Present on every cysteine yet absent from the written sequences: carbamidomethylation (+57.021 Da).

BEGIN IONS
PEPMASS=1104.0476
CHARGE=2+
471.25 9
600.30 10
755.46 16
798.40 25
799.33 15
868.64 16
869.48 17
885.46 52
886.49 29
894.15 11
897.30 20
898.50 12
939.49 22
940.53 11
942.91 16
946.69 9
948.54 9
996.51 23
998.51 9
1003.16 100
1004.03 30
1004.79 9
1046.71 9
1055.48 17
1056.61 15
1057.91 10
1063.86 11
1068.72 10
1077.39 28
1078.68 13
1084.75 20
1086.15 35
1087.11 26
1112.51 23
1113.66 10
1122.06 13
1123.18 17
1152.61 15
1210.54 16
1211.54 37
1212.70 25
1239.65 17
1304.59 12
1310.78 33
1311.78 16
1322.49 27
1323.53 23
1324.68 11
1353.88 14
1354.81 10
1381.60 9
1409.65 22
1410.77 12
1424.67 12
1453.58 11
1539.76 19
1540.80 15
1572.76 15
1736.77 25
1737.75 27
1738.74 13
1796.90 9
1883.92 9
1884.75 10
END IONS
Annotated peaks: 1210.54 -> y11+ | 1381.60 -> y13+ | 1736.77 -> y17+ | 1883.92 -> y18+ | 471.25 -> b4+ | 798.40 -> a8+ | 1737.75 -> y17+ isotope | 1884.75 -> y18+ isotope
Hits:
1. HADFPGSNNGTGFFQTIVGLK (fairly confident)
Modifications: none
Formula: C100H147N27O30
Mass error: -0.0 ppm
Intensity explained: 11%
Protein's organism: Ceratopteris richardii
Measured neutral mass: 2206.081 Da

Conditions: Organism(s): Ceratopteris richardii. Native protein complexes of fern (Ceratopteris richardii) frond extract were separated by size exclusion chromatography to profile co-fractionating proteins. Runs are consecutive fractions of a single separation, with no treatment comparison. Protease used: trypsin. The experiment used Orbitrap Fusion as its mass spectrometer. Expect fragment mass errors of up to 0.5 m/z.